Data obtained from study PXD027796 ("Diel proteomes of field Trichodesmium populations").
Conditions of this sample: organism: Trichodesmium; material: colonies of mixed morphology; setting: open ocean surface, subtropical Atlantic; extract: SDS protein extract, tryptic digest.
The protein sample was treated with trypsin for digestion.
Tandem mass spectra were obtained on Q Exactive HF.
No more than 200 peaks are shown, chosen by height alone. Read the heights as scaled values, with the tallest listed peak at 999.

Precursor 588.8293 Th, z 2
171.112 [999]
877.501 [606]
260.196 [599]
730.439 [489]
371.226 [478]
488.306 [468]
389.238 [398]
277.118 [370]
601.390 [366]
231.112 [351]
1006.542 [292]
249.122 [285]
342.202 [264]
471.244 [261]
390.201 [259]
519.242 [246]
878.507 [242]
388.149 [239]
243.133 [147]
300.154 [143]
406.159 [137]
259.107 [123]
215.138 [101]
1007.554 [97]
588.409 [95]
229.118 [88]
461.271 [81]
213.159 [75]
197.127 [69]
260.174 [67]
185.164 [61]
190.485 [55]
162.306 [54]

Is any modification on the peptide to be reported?
Modifications to report: none.

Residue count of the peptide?
It contains 10 residues.

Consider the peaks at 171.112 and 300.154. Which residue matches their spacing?
Observed difference: 129.042. Matching residue: glutamate (E). Residue mass: 129.043.

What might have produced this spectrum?
1) GLEFELVEIK - confident, 99%

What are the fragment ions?
b2 at 171.112 | internal LV-CO at 185.164 | internal LV at 213.159 | internal LE-CO at 215.138 | internal VE at 229.118 | internal LE at 243.133 | internal EF-CO at 249.122 | internal EF-H2O at 259.107 | y2 at 260.196 | internal EF at 277.118 | b3 at 300.154 | internal ELV at 342.202 | y3-H2O at 371.226 | internal EFE-H2O at 388.149 | y3 at 389.238 | internal LEF at 390.201 | internal EFE at 406.159 | internal ELVE at 471.244 | y4 at 488.306 | internal LEFE at 519.242 | y5 at 601.390 | y7 at 877.501 | y7 M+1 at 878.507 | y8 at 1006.542 | y8 M+1 at 1007.554

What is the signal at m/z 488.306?
That's y4 at m/z 488.306, in other words the last 4 residues (VEIK), charge 1+.